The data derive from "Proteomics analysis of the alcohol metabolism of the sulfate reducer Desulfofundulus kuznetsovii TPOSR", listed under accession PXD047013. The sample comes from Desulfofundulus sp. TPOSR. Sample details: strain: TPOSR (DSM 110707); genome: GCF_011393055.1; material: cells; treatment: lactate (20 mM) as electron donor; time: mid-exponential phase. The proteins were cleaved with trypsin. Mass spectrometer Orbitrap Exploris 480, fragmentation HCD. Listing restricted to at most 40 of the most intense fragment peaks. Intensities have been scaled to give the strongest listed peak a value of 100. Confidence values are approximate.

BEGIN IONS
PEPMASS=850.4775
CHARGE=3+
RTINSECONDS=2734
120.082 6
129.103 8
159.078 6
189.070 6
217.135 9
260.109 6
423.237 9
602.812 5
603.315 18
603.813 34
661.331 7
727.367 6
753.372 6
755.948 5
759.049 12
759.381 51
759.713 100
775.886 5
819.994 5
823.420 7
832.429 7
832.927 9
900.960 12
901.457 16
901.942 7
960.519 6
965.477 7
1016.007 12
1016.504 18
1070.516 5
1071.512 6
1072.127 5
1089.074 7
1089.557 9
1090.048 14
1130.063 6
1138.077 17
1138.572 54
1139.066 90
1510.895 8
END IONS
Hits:
- MGAFDYLLKPLQINDLIETVKK (prob. 60%)
What each peak is: 1510.90 [y13] | 755.95 [y13++] | 819.99 [y14++] | 1072.13 [y18++] | 189.07 [b2] | 260.11 [b3] | 129.10 [y1-H2O] | 120.08 [immonium F]